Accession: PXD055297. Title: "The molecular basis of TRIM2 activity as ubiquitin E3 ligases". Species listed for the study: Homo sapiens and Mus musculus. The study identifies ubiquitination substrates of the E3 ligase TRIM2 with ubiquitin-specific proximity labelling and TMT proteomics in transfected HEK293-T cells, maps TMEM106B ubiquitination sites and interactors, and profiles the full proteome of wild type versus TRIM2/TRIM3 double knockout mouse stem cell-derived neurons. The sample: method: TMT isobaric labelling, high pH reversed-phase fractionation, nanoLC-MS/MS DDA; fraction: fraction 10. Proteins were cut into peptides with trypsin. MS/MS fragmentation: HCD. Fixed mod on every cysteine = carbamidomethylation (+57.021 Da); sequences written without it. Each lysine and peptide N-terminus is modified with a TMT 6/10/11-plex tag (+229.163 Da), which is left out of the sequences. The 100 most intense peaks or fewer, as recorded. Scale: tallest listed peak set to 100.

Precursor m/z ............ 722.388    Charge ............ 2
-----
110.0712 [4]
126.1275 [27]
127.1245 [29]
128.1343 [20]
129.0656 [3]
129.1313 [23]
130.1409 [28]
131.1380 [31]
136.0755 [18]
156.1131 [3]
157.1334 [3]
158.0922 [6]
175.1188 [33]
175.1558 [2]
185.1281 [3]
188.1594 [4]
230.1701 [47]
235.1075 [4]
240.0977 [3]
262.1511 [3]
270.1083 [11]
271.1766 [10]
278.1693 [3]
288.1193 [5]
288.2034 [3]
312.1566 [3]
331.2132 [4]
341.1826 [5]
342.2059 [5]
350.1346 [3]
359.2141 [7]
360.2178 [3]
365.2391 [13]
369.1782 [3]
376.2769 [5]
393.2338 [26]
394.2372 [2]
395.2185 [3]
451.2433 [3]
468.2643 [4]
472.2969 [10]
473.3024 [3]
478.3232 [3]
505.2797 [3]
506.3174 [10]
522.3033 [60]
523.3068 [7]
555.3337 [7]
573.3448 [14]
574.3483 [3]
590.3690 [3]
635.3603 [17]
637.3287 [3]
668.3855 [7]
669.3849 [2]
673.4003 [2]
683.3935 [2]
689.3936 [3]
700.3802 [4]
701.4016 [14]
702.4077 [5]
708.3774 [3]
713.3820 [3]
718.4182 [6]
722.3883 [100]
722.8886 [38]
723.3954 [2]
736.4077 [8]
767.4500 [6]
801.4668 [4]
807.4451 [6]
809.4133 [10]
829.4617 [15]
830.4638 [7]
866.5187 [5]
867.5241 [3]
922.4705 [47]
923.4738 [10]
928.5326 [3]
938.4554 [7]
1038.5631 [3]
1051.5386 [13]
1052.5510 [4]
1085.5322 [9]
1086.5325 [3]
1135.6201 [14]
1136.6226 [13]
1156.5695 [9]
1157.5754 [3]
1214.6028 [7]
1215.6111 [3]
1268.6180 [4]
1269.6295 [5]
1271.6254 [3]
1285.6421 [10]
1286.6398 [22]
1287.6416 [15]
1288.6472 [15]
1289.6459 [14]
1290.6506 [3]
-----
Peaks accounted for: y1 (175.1188), y2 (288.2034), y4 (522.3033), y5 (637.3287), y7 (809.4133), y8 (938.4554), y9 (1051.5386), b1 (393.2338), b2 (506.3174), b3 (635.3603), b4 (736.4077), b5 (807.4451), b6 (922.4705), b7 (1085.5322), b8 (1156.5695), y1-NH3 (158.0922), y2-NH3 (271.1766), y4-NH3 (505.2797), a1 (365.2391), a2 (478.3232), prec-H2O²⁺ (713.3820), prec²⁺ (722.3883), AI-CO internal (157.1334), AI internal (185.1281), YA internal (235.1075), TAD-H2O internal (270.1083), TAD internal (288.1193), ADY internal (350.1346), immonium Y (136.0755), intact tag (230.1701), reporter ion (126.1275), reporter ion (127.1245), reporter ion (128.1343), reporter ion (129.1313), reporter ion (130.1409), reporter ion (131.1380), b1+i (394.2372), y4+i (523.3068), prec²⁺+i (722.8886), prec²⁺+2i (723.3954), b6+i (923.4738), y9+i (1052.5510), b7+i (1086.5325), b8+i (1157.5754)
Peptide candidates:
1. YLETADYAIR (0.99)
PTMs: only the fixed ones | Chemical formula: C63[13C]4H103N14[15N]O20 | Monoisotopic mass: 1442.7608 Da | Matched intensity: 69% | Backbone bonds with an ion: 9 of 9 | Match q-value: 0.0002 | Precursor neutral mass: 1442.761 Da | Order not fixed by the main ion series: none
Probable co-eluting peptide: ELTQQVTPGDVVSIHGVR (3+, m/z 722.07): y4 (468.2643), b2 (472.2969), b3 (573.3448), y6 (668.3855), b4 (701.4016), y7 (767.4500), b5 (829.4617), y8 (866.5187), b6 (928.5326), y10 (1038.5631), y11 (1135.6201)